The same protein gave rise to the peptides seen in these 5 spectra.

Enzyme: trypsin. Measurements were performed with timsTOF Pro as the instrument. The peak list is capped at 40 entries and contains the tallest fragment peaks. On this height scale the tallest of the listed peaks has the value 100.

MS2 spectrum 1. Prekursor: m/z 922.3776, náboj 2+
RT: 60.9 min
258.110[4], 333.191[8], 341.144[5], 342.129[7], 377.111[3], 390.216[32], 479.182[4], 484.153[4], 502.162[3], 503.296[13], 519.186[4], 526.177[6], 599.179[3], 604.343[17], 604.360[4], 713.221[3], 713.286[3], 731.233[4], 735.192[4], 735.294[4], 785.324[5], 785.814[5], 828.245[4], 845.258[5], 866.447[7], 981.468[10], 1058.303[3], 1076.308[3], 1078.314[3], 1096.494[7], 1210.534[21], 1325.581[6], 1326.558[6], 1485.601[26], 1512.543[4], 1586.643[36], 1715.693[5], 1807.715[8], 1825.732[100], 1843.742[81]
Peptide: QETC(cam)DNDDDFTIGWK - confident
What each peak is:
y2 333.191
y3 390.216
y4 503.296
y5 604.343
y7 866.447
y8 981.468
y9 1096.494
y10 1210.534
y11 1325.581
y12 1485.601
y13 1586.643
y14 1715.693
b2 258.110
b4 519.186
y13-NH3^2+ 785.324
b3-H2O 341.144
b3-NH3 342.129
b4-NH3 502.162
b6-NH3 731.233
b7-H2O 845.258
b9-NH3 1076.308
precursor 1843.742
TC(cam)D internal 377.111

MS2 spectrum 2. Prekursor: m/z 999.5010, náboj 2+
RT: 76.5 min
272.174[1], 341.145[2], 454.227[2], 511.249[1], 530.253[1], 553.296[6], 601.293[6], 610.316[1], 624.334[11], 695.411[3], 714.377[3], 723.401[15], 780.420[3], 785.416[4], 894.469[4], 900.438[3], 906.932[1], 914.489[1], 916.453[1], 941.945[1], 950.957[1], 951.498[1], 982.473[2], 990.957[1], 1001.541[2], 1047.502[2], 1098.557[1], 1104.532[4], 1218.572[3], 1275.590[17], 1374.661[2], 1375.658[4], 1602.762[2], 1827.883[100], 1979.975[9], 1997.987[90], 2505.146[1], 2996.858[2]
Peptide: VAPGADLVGNGFDALAEEPR - confident
What each peak is:
y2 272.174
y4 530.253
y5 601.293
y6 714.377
y7 785.416
y8 900.438
y9 1047.502
y10 1104.532
y11 1218.572
y12 1275.590
y13 1374.661
y15 1602.762
y18 1827.883
b6 511.249
b7 624.334
b8 723.401
b9 780.420
b10 894.469
b11 951.498
b12 1098.557
a8 695.411
precursor 1997.987
PGAD internal 341.145
PGADL internal 454.227
PGADLV internal 553.296

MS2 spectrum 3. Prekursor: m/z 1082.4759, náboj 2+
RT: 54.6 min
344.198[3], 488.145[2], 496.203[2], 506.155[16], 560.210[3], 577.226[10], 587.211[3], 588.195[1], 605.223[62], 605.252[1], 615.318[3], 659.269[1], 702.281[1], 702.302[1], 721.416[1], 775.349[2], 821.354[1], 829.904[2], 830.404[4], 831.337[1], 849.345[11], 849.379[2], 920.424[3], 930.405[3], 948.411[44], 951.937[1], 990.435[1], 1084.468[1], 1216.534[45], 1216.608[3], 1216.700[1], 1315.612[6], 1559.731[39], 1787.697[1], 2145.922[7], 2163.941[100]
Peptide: C(cam)TDEVPFVPESQC(cam)GPGQTR - confident
What each peak is:
y6 615.318
y7 775.349
y9 990.435
y11 1216.534
y12 1315.612
y14 1559.731
y15^2+ 829.904
y17^2+ 951.937
b4 506.155
b5 605.223
b6 702.281
b7 849.345
b8 948.411
b4-H2O 488.145
b5-H2O 587.211
b7-H2O 831.337
b8-H2O 930.405
a5 577.226
a7 821.354
a8 920.424
precursor 2163.941
VPF internal 344.198
y15^2+ M+1 830.404

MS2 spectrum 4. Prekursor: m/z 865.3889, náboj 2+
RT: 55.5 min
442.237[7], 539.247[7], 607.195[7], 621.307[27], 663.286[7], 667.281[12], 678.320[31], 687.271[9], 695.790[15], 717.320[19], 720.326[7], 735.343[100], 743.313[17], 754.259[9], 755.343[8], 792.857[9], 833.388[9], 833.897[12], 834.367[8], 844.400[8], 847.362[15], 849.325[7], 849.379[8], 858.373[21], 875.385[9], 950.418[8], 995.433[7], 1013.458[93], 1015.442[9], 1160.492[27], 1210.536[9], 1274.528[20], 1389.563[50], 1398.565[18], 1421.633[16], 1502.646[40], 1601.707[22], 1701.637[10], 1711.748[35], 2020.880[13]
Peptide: GAVLDNM(ox)FMGGSC(cam)NIK - confident
What each peak is:
y5 621.307
y6 678.320
y7 735.343
y9 1013.458
y10 1160.492
y11 1274.528
y12 1389.563
y13 1502.646
y14 1601.707
b7 717.320
b9 995.433
y11-CH4SO 1210.536
y13-NH3^2+ 743.313
y14-NH3^2+ 792.857
b8-NH3 847.362
precursor-CH4SO^2+ 833.388
precursor-CH4SO^2+ M+1 833.897

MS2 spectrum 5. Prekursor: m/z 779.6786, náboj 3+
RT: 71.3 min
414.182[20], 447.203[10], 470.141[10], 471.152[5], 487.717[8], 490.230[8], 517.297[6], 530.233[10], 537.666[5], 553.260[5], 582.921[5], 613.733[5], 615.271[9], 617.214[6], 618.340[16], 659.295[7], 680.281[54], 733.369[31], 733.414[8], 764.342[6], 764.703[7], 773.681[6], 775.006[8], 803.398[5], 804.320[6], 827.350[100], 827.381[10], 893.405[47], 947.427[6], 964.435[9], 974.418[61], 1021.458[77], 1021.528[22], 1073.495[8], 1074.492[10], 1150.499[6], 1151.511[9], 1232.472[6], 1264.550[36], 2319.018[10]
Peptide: C(cam)HGDPLFFVNEGAC(cam)DTADLAK - confident
What each peak is:
y5 517.297
y6 618.340
y7 733.369
y8 893.405
y8^2+ 447.203
y9 964.435
y10 1021.458
y11 1150.499
y12 1264.550
b4 470.141
b6 680.281
b7 827.350
b7^2+ 414.182
b8 974.418
b8^2+ 487.717
b9 1073.495
y9-NH3 947.427
precursor-H2O^3+ 773.681
FVNE internal 490.230
b9 M+1 1074.492

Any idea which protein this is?
Complement component 6, duplicate 2 (LOC116034818, A0A8D0DE00, Sander lucioperca).

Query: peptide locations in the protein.
VAPGADLVGNGFDALAEEPR (273-292), GAVLDNMFMGGSCNIK (293-308), QETCDNDDDFTIGWK (651-665), CTDEVPFVPESQCGPGQTR (794-812), CHGDPLFFVNEGACDTADLAK (855-875).

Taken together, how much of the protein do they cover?
That is 91 of 967 residues, so 9%.